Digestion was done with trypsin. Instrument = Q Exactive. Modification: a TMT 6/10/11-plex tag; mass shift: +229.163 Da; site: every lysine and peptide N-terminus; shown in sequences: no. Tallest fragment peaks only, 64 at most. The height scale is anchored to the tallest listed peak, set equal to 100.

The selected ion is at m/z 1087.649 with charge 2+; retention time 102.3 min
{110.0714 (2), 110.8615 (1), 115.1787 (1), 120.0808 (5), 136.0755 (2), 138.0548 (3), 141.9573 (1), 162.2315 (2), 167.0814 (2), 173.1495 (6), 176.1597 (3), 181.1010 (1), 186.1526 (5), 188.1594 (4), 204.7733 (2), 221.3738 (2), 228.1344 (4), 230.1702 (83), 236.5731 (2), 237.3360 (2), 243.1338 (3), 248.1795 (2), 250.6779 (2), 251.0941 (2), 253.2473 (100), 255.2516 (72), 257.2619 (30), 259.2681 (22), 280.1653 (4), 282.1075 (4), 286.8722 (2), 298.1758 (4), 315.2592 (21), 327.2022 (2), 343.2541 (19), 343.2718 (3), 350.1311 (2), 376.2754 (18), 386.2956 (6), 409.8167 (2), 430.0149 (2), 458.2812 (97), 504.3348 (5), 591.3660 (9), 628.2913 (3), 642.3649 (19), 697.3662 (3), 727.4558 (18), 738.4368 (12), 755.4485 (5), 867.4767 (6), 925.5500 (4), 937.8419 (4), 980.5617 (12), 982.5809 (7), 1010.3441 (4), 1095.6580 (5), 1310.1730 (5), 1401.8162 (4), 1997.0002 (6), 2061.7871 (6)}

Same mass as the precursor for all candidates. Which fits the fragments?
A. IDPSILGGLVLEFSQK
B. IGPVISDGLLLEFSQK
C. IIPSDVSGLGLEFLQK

Candidate A.

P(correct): 99%
What each peak is: {"immonium F": 120.0808, "internal LGG": 228.1344, "intact tag": 230.1702, "internal PSI-H2O": 280.1653, "internal PSI": 298.1758, "a1": 315.2592, "internal GGLV": 327.2022, "b1": 343.2541, "y1": 376.2754, "b2": 458.2812, "y2": 504.3348, "y3": 591.3660, "b4": 642.3649, "a5": 727.4558, "y4": 738.4368, "b5": 755.4485, "y5": 867.4767, "b7": 925.5500, "y6": 980.5617, "b8": 982.5809, "b9": 1095.6580}